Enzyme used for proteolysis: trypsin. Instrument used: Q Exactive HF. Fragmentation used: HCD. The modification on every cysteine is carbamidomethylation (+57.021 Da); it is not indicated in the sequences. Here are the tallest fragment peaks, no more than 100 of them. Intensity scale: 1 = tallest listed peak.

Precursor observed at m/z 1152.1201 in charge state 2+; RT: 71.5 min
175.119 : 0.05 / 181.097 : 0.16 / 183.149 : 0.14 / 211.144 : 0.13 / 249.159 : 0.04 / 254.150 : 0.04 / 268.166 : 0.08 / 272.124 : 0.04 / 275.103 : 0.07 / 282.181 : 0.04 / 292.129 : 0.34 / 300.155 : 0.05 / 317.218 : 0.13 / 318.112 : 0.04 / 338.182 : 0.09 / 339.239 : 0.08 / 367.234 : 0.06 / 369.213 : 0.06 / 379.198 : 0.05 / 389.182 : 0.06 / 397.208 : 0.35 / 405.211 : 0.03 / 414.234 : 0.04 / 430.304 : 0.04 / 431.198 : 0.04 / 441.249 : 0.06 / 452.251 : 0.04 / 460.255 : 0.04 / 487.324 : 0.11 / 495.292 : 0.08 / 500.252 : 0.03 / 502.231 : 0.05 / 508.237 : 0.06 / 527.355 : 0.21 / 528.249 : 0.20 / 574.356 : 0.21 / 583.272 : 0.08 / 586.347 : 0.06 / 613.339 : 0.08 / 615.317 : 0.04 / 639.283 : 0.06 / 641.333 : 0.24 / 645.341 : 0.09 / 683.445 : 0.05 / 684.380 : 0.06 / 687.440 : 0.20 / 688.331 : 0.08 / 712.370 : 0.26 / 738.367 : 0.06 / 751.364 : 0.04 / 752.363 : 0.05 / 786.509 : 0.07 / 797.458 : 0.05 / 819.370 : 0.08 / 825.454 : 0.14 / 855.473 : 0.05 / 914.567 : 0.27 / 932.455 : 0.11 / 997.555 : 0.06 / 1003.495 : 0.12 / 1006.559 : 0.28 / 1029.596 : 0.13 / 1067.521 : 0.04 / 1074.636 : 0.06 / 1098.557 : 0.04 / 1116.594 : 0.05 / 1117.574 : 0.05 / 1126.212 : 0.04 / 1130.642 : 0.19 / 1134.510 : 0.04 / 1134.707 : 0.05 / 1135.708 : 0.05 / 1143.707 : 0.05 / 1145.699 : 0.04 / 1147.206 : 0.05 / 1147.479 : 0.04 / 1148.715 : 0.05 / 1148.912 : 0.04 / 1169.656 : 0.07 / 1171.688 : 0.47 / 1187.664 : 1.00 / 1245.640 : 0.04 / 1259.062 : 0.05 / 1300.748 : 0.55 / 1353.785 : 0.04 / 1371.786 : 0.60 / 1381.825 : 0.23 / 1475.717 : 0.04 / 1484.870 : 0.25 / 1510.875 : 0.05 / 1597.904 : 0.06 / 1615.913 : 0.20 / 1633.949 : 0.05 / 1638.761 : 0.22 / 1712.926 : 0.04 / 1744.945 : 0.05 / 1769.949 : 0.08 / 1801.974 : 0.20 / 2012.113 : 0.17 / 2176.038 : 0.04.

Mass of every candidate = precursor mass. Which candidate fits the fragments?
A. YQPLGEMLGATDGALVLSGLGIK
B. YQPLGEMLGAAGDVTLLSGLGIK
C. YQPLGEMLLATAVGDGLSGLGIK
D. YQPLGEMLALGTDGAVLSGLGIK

D (YQPLGEMLALGTDGAVLSGLGIK). Count of matched b and y ions: 18 for A, 17 for B, 19 for C and 24 for D.

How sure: 99%
Annotation: 317.218: y3 | 430.304: y4 | 487.324: y5 | 574.356: y6 | 687.440: y7 | 786.509: y8 | 914.567: y10 | 1029.596: y11 | 1130.642: y12 | 1187.664: y13 | 1300.748: y14 | 1371.786: y15 | 1484.870: y16 | 1615.913: y17 | 1744.945: y18 | 1801.974: y19 | 2012.113: y21 | 1006.559: y21^2 | 292.129: b2 | 389.182: b3 | 688.331: b6 | 819.370: b7 | 932.455: b8 | 1003.495: b9 | 1169.656: y13-H2O | 1353.785: y15-H2O | 1597.904: y17-H2O | 997.555: y21-H2O^2 | 275.103: b2-NH3 | 1098.557: b10-H2O | 183.149: int. PL-CO | 211.144: int. PL | 268.166: int. PLG | 300.155: int. LGE | 318.112: int. GEM | 397.208: int. PLGE | 431.198: int. LGEM | 528.249: int. PLGEM | 641.333: int. PLGEML